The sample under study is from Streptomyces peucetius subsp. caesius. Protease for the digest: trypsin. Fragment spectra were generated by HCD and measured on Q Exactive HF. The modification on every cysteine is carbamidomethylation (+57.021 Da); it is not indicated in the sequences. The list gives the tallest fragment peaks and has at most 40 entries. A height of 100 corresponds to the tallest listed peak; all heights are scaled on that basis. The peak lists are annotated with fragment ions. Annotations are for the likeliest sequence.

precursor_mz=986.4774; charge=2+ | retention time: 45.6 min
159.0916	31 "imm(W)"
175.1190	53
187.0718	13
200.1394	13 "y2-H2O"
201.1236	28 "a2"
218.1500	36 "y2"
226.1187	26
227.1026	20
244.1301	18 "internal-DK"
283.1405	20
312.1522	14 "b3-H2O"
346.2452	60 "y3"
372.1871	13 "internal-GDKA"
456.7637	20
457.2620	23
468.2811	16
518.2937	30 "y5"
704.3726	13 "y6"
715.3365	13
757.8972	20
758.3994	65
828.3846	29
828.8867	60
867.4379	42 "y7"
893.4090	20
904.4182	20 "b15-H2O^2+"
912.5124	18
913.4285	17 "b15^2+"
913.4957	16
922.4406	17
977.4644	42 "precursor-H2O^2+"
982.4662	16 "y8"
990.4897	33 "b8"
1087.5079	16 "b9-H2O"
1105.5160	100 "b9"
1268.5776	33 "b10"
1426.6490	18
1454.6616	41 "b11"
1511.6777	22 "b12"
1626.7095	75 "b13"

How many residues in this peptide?
16 amino acid residues.

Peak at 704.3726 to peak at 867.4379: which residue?
The interval measures 163.0653 and matches tyrosine (Y), residue mass 163.0633.

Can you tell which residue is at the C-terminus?
Lysine, i.e. K.

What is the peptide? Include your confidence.
EVTLERFDDYWGDKAK (confidence 0.99)

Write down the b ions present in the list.
b8, b9, b10, b11, b12, b13 and b15.

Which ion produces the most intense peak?
The ion observed at m/z 1105.5160 is b9. It represents the first 9 residues (EVTLERFDD), charge 1+.

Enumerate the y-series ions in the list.
y2, y3, y5, y6, y7 and y8.